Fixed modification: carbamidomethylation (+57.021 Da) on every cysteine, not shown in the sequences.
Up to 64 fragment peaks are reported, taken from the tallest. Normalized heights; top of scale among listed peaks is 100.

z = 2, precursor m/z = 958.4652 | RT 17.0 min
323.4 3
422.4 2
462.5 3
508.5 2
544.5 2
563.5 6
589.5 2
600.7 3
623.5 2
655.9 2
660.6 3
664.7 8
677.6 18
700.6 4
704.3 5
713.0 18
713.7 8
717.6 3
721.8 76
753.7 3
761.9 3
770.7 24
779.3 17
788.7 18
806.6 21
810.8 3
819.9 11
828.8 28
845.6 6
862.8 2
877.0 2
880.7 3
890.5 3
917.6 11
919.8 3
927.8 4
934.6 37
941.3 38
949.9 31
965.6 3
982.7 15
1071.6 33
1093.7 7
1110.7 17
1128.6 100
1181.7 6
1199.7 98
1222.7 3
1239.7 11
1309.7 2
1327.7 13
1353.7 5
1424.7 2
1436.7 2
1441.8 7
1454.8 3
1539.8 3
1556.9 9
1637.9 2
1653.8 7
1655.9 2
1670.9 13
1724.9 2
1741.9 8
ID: FIVDNKAGHQENTSEAR - near certain, 99%
Modifications: none
Elemental formula: C80H126N26O29
Calculated monoisotopic mass: 1914.9184 Da
Precursor mass error: -1.3 ppm
Explained intensity: 83%
Backbone bonds with an ion: 14 of 16
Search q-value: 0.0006
Order not fixed by the main ion series: F1-I2, S14-E15
Peak annotations:
323.4 3 n/a
422.4 2 n/a
462.5 3 y4
508.5 2 n/a
544.5 2 n/a
563.5 6 y5
589.5 2 b5
600.7 3 n/a
623.5 2 n/a
655.9 2 n/a
660.6 3 n/a
664.7 8 y12 2+
677.6 18 y6 or b12 2+
700.6 4 b6-NH3
704.3 5 n/a
713.0 18 n/a
713.7 8 n/a
717.6 3 b6
721.8 76 y13 2+
753.7 3 n/a
761.9 3 n/a
770.7 24 b7-H2O or y14-NH3 2+
779.3 17 y14 2+
788.7 18 b7
806.6 21 y7
810.8 3 n/a
819.9 11 n/a
828.8 28 y15 2+
845.6 6 b8
862.8 2 n/a
877.0 2 n/a
880.7 3 n/a
890.5 3 n/a
917.6 11 n/a
919.8 3 n/a
927.8 4 n/a
934.6 37 y8
941.3 38 n/a
949.9 31 prec-H2O 2+
965.6 3 b9-NH3
982.7 15 b9
1071.6 33 y9
1093.7 7 b10-NH3
1110.7 17 b10
1128.6 100 y10
1181.7 6 y11-H2O
1199.7 98 y11
1222.7 3 b11-NH3
1239.7 11 b11
1309.7 2 y12-H2O
1327.7 13 y12
1353.7 5 b12
1424.7 2 y13-NH3
1436.7 2 b13-H2O
1441.8 7 y13
1454.8 3 b13
1539.8 3 y14-NH3
1556.9 9 y14
1637.9 2 y15-H2O
1653.8 7 b15-NH3
1655.9 2 y15
1670.9 13 b15
1724.9 2 b16-NH3
1741.9 8 b16

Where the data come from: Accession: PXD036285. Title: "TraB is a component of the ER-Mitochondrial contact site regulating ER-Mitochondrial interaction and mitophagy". Taxonomy: Arabidopsis thaliana. Arabidopsis PSB-D cell culture expressing VAP27-1-GSrhino; tandem affinity purification with digitonin or Triton X-100, trypsin digestion, LC-MS/MS on LTQ Orbitrap Velos, label-free. The sample: material: cell suspension culture; strain: PSB-D. Cleaved with trypsin. Run on LTQ Orbitrap Velos. Fragment tolerance: 0.5 m/z.